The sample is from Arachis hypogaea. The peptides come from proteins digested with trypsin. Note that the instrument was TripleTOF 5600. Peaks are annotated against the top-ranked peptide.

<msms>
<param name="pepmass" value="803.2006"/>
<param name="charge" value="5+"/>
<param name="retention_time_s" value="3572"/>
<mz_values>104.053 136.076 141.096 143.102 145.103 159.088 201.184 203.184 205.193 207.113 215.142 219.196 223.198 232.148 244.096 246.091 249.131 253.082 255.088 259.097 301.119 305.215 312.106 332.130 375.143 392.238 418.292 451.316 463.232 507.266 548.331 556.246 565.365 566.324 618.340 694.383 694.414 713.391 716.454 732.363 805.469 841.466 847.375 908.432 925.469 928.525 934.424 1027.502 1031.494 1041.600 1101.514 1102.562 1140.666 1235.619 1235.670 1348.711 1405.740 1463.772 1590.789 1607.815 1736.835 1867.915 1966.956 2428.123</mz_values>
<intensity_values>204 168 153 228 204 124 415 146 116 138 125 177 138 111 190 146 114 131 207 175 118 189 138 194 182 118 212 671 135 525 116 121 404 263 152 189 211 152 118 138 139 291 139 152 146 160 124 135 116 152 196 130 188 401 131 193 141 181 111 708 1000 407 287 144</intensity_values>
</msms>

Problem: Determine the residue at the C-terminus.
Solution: That is lysine (K).

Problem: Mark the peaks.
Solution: 451.316 -> y1; 565.365 -> y2; 694.414 -> y3; 841.466 -> y4; 1041.600 -> y6; 1140.666 -> y7; 392.238 -> b1; 507.266 -> b2; 925.469 -> b5; 463.232 -> b5++; 1235.619 -> b8; 1348.711 -> b9; 1405.740 -> b10; 1607.815 -> b12; 1736.835 -> b13; 1867.915 -> b14; 1966.956 -> b15; 1027.502 -> b16++; 2428.123 -> b19; 548.331 -> y2-NH3; 908.432 -> b5-NH3; 1590.789 -> b12-NH3; 246.091 -> int MN; 332.130 -> int EMA; 104.053 -> immonium M; 305.215 -> cleaved tag

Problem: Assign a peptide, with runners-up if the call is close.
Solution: [iTRAQ8plex]-SDFRDPVNIGSDEMVSMNEMAEIVLSFENK[iTRAQ8plex], 99%

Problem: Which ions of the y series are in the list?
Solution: y1, y2, y3, y4, y6 and y7.

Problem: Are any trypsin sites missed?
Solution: Yes: after R4 (1 in all).